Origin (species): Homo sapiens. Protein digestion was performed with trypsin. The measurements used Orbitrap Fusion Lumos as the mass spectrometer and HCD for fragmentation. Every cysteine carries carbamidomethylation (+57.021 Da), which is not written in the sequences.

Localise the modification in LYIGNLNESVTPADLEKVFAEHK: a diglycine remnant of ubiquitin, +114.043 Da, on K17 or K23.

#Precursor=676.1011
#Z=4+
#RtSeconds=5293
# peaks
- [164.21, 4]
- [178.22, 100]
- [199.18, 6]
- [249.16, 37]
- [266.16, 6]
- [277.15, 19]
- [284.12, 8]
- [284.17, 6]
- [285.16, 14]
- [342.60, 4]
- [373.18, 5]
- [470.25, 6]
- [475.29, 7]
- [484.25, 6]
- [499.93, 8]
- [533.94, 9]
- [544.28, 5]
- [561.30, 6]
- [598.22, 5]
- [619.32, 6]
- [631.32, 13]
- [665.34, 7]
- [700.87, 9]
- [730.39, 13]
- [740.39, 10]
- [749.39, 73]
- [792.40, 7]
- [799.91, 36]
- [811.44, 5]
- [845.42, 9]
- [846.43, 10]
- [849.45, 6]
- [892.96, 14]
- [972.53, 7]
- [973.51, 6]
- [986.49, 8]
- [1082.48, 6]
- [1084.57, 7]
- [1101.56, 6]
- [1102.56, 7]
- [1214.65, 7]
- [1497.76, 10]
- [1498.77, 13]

K17, not K23, is consistent with y4 at 484.25, y5 at 631.32 and y6 at 730.39. Site: K17. Peptide: LYIGNLNESVTPADLEK(gg)VFAEHK.

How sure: 99%
Peaks accounted for:
| m/z | ion |
|---|---|
| 249.16 | a2 |
| 277.15 | b2 |
| 284.12 | int. PAD |
| 284.17 | y2 |
| 285.16 | int. IGN |
| 484.25 | y4 |
| 499.93 | y12+++ |
| 544.28 | b5-NH3 |
| 561.30 | b5 |
| 631.32 | y5 |
| 665.34 | y10++ |
| 730.39 | y6 |
| 740.39 | y12-H2O++ |
| 749.39 | y12++ |
| 799.91 | y13++ |
| 849.45 | y14++ |
| 892.96 | y15++ |
| 972.53 | y7 |
| 1101.56 | y8 |
| 1102.56 | y8 isotope |
| 1214.65 | y9 |
| 1497.76 | y12 |
| 1498.77 | y12 isotope |